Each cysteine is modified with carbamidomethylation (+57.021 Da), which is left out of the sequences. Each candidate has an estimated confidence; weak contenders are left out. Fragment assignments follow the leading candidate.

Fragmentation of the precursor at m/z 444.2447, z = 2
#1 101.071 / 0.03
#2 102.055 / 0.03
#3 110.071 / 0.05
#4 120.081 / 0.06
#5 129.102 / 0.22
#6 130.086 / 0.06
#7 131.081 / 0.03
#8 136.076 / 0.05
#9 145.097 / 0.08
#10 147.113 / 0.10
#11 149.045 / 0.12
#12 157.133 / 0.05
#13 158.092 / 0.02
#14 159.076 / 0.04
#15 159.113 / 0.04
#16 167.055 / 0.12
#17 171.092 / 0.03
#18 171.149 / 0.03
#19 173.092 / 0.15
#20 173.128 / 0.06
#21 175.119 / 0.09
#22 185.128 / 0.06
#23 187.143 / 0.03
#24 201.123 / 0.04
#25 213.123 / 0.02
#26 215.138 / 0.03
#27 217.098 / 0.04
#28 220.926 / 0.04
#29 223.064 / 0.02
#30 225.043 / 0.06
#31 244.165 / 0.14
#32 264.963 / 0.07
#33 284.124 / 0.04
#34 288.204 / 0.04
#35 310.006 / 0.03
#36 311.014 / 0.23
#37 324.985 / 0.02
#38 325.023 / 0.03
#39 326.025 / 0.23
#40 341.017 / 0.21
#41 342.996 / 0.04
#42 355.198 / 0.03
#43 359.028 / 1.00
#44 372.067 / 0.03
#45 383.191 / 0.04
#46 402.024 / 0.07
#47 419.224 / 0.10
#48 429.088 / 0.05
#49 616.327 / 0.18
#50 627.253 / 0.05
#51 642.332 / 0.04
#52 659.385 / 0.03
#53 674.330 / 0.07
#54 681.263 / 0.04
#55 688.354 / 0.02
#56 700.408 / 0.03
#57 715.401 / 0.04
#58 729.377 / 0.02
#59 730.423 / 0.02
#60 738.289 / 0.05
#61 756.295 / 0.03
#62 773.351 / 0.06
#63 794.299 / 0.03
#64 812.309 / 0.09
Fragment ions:
* 147.113 = y1 +K
* 616.327 = y6
* 715.401 = y7 +V
* 173.092 = b2 +TA
* 129.102 = y1-H2O
* 130.086 = y1-NH3
* 145.097 = a2
* 244.165 = a3
Assignment: TAVPDAVSK
Probability correct: 90%
Mods: none | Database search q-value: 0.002 | Neutral mass: 886.475 Da | Stretches of unproven order: T1-A2, P4-S8

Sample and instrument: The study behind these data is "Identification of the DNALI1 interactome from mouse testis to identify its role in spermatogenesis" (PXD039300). The sample was obtained from Mus musculus. Conditions of this sample: material: testis; genotype: Dnali1 knockout; treatment: anti-DNALI1 immunoprecipitation; extract: anti-DNALI1 immunoprecipitate; method: Orbitrap Fusion HCD DDA. Protease for the digest: trypsin. Peaks come from MaxQuant's processed lists, in which most multiply charged fragments are given as 1+.